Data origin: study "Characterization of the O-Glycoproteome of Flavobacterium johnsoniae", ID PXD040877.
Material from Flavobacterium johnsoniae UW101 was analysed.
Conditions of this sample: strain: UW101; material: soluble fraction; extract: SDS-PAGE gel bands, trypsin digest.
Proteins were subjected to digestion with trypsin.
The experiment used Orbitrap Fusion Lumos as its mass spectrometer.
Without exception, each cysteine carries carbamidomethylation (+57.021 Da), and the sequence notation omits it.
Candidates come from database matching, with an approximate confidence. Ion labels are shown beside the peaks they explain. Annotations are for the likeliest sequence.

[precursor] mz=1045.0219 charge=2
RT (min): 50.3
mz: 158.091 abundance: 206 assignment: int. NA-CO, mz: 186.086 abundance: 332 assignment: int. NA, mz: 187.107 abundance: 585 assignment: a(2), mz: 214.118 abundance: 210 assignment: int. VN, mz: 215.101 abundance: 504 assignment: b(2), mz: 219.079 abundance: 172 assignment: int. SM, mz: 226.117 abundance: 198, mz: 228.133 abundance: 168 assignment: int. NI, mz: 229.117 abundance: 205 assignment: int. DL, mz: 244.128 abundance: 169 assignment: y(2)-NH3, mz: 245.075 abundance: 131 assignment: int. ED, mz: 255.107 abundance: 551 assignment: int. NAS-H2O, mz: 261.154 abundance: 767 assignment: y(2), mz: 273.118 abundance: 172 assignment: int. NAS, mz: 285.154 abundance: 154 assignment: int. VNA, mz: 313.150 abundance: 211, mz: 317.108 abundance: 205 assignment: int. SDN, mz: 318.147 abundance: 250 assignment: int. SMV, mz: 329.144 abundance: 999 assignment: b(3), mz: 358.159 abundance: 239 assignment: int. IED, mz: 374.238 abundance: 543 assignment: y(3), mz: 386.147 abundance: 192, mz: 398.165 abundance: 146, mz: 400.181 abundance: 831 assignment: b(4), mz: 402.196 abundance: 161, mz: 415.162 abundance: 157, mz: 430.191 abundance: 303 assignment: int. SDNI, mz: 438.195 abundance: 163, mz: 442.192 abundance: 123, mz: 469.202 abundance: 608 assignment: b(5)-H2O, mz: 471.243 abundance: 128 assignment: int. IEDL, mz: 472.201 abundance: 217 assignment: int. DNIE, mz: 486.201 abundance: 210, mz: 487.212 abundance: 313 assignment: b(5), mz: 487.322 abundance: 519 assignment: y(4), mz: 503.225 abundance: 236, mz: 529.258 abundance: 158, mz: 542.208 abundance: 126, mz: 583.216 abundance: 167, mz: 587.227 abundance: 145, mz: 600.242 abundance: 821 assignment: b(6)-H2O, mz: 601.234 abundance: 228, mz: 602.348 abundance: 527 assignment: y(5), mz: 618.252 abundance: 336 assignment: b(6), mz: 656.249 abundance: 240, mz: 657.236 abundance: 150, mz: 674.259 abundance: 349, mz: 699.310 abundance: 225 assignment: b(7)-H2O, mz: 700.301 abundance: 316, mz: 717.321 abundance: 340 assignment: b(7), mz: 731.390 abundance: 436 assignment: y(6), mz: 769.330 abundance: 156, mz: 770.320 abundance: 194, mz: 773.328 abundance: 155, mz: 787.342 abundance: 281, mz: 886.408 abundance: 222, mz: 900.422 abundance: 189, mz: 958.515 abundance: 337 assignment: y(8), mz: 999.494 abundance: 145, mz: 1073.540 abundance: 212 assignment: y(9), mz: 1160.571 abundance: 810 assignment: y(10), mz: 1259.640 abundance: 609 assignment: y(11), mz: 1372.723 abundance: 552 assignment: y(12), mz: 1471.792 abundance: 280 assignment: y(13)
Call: DVNASMVLVSDNIEDLLNK
Posterior probability: 99%
Modified residues: none; Theoretical neutral mass: 2088.0409 Da; Error: -5.6 ppm; Share of listed intensity explained: 75%; Taxon: Flavobacterium johnsoniae; Order not shown by the fragments: D1-V2, N12-I13, N18-K19